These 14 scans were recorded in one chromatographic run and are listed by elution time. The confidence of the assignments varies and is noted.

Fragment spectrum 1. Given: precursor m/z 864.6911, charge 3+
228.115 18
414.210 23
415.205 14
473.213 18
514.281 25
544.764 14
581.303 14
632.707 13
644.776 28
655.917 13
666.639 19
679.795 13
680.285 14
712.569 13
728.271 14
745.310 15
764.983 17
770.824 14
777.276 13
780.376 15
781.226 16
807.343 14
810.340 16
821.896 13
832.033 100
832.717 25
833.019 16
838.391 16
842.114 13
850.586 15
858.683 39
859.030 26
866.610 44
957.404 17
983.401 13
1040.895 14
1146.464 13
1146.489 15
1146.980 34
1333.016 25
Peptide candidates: no peptide assigned

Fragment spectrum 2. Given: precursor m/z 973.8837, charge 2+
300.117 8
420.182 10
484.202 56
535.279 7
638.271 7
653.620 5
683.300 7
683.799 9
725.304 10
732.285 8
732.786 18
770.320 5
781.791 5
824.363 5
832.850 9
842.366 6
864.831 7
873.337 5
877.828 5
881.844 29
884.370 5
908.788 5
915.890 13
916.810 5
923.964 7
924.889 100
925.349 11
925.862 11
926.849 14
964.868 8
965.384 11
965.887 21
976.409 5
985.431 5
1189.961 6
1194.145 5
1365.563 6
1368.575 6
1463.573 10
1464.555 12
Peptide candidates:
  PSPSDPGSGTATMMNS[+79.9663]SSR [0.20]
  PSPSDPGSGTATMMNSS[+79.9663]SR [0.20]
  PSPSDPGSGTATMMNSSS[+79.9663]R [0.20]
  PSPSDPGSGTAT[+79.9663]MMNSSSR [0.10]
Matched peaks for the leading candidate:
300.12 → internal-PSD
484.20 → b5
638.27 → b7
683.30 → y14-H3PO4++
683.80 → y14-H3PO4++ M+1
725.30 → b8
732.29 → y14++
832.85 → y17-H3PO4++
873.34 → y17-NH3++
881.84 → y17++
924.89 → precursor-H3PO4++
925.35 → y18++
964.87 → precursor-H2O++
965.38 → precursor-NH3++
965.89 → precursor-NH3++ M+1
1365.56 → y14-H3PO4
1463.57 → y14

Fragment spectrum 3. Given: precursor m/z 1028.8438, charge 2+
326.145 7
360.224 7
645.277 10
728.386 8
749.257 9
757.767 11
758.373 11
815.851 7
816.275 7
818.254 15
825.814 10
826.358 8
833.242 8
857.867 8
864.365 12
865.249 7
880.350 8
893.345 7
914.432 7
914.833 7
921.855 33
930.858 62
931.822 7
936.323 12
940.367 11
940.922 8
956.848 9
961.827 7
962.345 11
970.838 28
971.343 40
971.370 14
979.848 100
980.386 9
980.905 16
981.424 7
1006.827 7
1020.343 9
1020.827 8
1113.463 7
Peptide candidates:
  DLTHS[+79.9663]DSES[+79.9663]S[+79.9663]LHMSDR [0.15]
  DLTHS[+79.9663]DS[+79.9663]ESS[+79.9663]LHMSDR [0.10]
  DLTHS[+79.9663]DS[+79.9663]ES[+79.9663]SLHMSDR [0.05]
Matched peaks for the leading candidate:
645.28 → y5
749.26 → b6
758.37 → y6
971.34 → y15++
979.85 → precursor-H3PO4++
1020.34 → precursor-NH3++

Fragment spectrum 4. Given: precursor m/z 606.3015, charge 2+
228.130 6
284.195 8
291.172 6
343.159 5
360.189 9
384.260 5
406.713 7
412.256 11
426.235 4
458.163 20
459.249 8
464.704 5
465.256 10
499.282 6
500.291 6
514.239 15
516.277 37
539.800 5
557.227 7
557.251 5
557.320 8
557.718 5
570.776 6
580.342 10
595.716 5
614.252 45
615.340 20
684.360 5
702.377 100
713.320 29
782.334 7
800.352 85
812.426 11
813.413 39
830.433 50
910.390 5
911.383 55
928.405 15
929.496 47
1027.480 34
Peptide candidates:
  AIVQSVGVSS[+79.9663]GK [0.55]
  AIVQSVGVS[+79.9663]SGK [0.45]
Matched peaks for the leading candidate:
228.13 → internal-VQ
284.20 → b3
360.19 → y4-H3PO4
384.26 → a4
412.26 → b4
458.16 → y4
459.25 → y5-H3PO4
464.70 → y9++
465.26 → y10-H3PO4++
499.28 → b5
514.24 → y10++
516.28 → y6-H3PO4
557.23 → y5
557.32 → precursor-H3PO4++
570.78 → y11++
580.34 → b6-H2O
614.25 → y6
615.34 → y7-H3PO4
702.38 → y8-H3PO4
713.32 → y7
782.33 → y8-H2O
800.35 → y8
830.43 → y9-H3PO4
910.39 → y9-H2O
911.38 → y9-NH3
928.41 → y9
929.50 → y10-H3PO4
1027.48 → y10

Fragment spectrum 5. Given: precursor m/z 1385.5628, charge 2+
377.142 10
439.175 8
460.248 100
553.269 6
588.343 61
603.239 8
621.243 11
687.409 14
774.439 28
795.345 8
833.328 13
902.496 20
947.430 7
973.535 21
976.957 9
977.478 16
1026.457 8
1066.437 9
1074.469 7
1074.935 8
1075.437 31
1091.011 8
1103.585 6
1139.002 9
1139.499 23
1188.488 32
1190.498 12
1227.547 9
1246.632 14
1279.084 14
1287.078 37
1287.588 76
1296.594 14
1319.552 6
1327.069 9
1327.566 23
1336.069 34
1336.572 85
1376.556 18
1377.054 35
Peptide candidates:
  GYSSPEPDIQDS[+79.9663]S[+79.9663]GSEAQSVKPSTR as its M+1 isotope [0.85]
Mods: phosphorylation on S12 and phosphorylation on S13
Matched peaks:
377.14 → b4-H2O
439.18 → internal-PEPD
460.25 → y4
588.34 → y5
603.24 → b6-H2O
621.24 → b6
687.41 → y6
774.44 → y7
833.33 → b8
902.50 → y8
973.54 → y9
1066.44 → y19-NH3++
1074.47 → b10
1074.94 → y19++
1075.44 → y19++ M+1
1139.00 → y21-H3PO4++
1139.50 → y21-H3PO4++ M+1
1246.63 → y12
1336.07 → precursor-H3PO4++
1336.57 → precursor-H3PO4++ M+1
1376.56 → precursor-NH3++
1377.05 → precursor-NH3++ M+1

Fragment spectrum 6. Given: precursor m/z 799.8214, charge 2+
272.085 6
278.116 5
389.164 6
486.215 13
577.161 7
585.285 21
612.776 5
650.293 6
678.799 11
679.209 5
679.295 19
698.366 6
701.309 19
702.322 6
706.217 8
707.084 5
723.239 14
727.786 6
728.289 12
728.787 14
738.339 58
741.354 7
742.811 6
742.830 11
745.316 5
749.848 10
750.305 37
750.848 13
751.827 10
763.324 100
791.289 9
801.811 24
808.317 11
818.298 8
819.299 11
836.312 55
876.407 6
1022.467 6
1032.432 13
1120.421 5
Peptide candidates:
  NDS[+79.9663]PTQIPVSSDVC[+57.0215] [0.80]
  NDSPT[+79.9663]QIPVSSDVC[+57.0215] [0.05]
Matched peaks for the leading candidate:
278.12 → y2
389.16 → internal-VSSD
486.22 → internal-PVSSD
577.16 → b5-H2O
585.29 → internal-PVSSDV
738.34 → b7-H3PO4
745.32 → y7-H2O
763.32 → y7
808.32 → a7
818.30 → b7-H2O
836.31 → b7
876.41 → y8
1032.43 → b9

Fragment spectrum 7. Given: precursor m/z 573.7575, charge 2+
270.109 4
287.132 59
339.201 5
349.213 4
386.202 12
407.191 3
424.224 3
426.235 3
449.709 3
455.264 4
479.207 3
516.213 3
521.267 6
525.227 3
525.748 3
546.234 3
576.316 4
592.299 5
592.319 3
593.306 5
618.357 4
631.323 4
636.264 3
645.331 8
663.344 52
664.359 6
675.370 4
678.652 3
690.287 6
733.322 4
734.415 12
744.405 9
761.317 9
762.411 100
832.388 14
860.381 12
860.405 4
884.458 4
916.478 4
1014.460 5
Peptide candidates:
  SGPLS[+79.9663]PAAVPGN [0.95]
Mods: phosphorylation on S5 | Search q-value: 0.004 | Cleavage: one end was not made by the enzyme
Matched peaks:
270.11 → y3-NH3
287.13 → y3
339.20 → internal-PAAV
386.20 → y4
424.22 → b5-H3PO4
521.27 → b6-H3PO4
592.30 → b7-H3PO4
663.34 → b8-H3PO4
690.29 → b7
733.32 → a8
761.32 → b8
762.41 → b9-H3PO4
832.39 → a9
860.38 → b9
916.48 → b11-H3PO4
1014.46 → b11

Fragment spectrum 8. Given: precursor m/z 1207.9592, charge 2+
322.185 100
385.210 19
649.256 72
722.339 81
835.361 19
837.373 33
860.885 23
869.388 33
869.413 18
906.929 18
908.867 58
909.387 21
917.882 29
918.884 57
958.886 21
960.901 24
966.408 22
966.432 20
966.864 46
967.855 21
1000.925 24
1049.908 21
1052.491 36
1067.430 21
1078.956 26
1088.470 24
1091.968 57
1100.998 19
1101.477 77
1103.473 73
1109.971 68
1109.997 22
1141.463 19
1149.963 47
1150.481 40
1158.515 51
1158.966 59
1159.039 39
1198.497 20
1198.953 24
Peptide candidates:
  LSTT[+79.9663]PS[+79.9663]PTSS[+79.9663]LHEDGVEDFR [0.25]
  LSTT[+79.9663]PS[+79.9663]PTS[+79.9663]SLHEDGVEDFR [0.15]
  LS[+79.9663]TTPS[+79.9663]PTSS[+79.9663]LHEDGVEDFR [0.10]
  LSTT[+79.9663]PS[+79.9663]PT[+79.9663]SSLHEDGVEDFR [0.05]
Matched peaks for the leading candidate:
322.19 → y2
385.21 → b4-H3PO4
649.26 → b6-H3PO4
722.34 → y6
837.37 → y7
917.88 → y16-H3PO4++
966.41 → y8
966.86 → y16++
1103.47 → y9
1158.97 → precursor-H3PO4++
1198.95 → precursor-H2O++

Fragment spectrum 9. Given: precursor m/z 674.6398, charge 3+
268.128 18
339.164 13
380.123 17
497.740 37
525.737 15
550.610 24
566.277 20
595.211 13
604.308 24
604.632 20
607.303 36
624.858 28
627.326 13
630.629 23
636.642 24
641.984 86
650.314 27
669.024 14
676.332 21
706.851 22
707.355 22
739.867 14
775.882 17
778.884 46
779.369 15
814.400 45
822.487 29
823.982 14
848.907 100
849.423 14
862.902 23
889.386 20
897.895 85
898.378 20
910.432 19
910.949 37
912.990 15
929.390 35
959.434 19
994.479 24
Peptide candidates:
  NIS[+79.9663]AGSLGSLLGHHHGQGAE [0.85]
  NISAGS[+79.9663]LGSLLGHHHGQGAE [0.05]
Mods: phosphorylation on S3 | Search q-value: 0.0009 | Cleavage: one end was not made by the enzyme
Matched peaks for the leading candidate:
641.98 → precursor-H3PO4+++
650.31 → y13++
706.85 → y14++
707.36 → y14++ M+1
778.88 → y16++
814.40 → y17++
848.91 → y18-H3PO4++
889.39 → y18-NH3++
897.90 → y18++
929.39 → y9

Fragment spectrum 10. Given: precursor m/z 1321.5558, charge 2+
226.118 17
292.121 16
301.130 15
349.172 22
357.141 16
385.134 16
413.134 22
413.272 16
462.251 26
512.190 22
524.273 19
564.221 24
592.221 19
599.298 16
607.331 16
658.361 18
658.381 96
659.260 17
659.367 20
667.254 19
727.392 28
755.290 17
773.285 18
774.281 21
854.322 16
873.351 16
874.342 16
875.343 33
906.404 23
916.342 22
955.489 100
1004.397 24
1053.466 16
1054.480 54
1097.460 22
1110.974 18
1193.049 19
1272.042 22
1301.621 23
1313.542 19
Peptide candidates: unidentified

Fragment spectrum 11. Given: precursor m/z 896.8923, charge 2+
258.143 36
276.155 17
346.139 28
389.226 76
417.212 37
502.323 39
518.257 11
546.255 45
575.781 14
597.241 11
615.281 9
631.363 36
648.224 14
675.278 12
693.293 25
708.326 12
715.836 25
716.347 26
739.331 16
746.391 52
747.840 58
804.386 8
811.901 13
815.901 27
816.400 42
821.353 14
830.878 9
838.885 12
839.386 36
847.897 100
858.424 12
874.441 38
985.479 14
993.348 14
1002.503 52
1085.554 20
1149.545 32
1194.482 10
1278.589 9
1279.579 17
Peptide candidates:
  SLS[+79.9663]FEM[+15.9949]QQDELIEK [0.95]
Mods: phosphorylation on S3 and oxidation on M6
Matched peaks:
258.14 → y2-H2O
276.16 → y2
417.21 → b4-H3PO4
502.32 → y4
546.26 → b5-H3PO4
631.36 → y5
693.29 → b6-H3PO4
746.39 → y6
747.84 → y12-H3PO4++
804.39 → y13-H3PO4++
821.35 → b7-H3PO4
847.90 → precursor-H3PO4++
874.44 → y7
985.48 → y8-NH3
1002.50 → y8
1149.55 → y9
1278.59 → y10

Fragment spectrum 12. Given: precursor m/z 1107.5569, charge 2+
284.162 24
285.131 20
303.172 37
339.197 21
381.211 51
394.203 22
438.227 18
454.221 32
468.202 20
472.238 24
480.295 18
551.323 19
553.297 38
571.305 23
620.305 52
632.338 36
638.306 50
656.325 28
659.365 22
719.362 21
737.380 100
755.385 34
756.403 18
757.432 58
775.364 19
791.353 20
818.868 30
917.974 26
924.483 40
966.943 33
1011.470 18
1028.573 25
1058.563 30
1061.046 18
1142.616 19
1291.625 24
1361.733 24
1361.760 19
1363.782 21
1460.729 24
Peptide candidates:
  PSPVSSTVPAPSPLSAAAVS[+79.9663]PSK [0.30]
  PSPVSSTVPAPSPLSAAAVSPS[+79.9663]K [0.10]
  PSPVSSTVPAPSPLS[+79.9663]AAAVSPSK [0.10]
Matched peaks for the leading candidate:
284.16 → internal-SPV
381.21 → b4
472.24 → internal-PVSST
553.30 → internal-PSPLSA
571.31 → internal-PVSSTV
638.31 → b7-H2O
656.33 → b7
737.38 → b8-H2O
755.39 → b8
1058.56 → precursor-H3PO4++
1291.63 → y13
1361.73 → y15-H3PO4

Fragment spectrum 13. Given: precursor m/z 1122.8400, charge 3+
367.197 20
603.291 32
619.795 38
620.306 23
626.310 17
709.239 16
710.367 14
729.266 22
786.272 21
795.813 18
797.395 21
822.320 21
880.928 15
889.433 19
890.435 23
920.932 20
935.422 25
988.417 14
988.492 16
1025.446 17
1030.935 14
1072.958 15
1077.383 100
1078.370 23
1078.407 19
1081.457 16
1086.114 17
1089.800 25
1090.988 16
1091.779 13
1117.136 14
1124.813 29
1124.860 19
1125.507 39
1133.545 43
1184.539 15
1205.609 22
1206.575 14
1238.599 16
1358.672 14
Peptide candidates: unknown

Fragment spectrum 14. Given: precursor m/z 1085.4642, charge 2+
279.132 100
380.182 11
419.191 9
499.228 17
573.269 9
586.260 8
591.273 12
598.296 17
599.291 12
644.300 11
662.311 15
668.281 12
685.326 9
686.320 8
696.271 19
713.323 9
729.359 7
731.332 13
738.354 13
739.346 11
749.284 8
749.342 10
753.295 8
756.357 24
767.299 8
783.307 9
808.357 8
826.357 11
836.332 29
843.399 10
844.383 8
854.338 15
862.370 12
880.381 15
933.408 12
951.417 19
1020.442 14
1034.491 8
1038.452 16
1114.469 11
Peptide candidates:
  LADFGSASMASPANS[+79.9663]FVGTPY [0.60]
  LADFGSASMASPANSFVGT[+79.9663]PY [0.25]
Matched peaks for the leading candidate:
279.13 → y2
380.18 → y3
419.19 → y4-H2O
573.27 → b6-H2O
591.27 → b6
644.30 → b7-H2O
662.31 → b7
696.27 → internal-PANS[+79.9663]FV
731.33 → b8-H2O
749.34 → b8
862.37 → b9-H2O
880.38 → b9
933.41 → b10-H2O
951.42 → b10
1020.44 → b11-H2O
1034.49 → y10-H3PO4
1038.45 → b11

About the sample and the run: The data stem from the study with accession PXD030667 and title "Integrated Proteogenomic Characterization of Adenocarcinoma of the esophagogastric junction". Sample source (organism): Homo sapiens. Proteogenomic study of adenocarcinoma of the esophagogastric junction (AEG), profiling the proteome and phosphoproteome of tumor tissues and paired normal adjacent tissues from 103 untreated patients. Tumor versus normal differences and proteomic subtypes of tumors were examined. Protease: trypsin. Spectra from autoflex.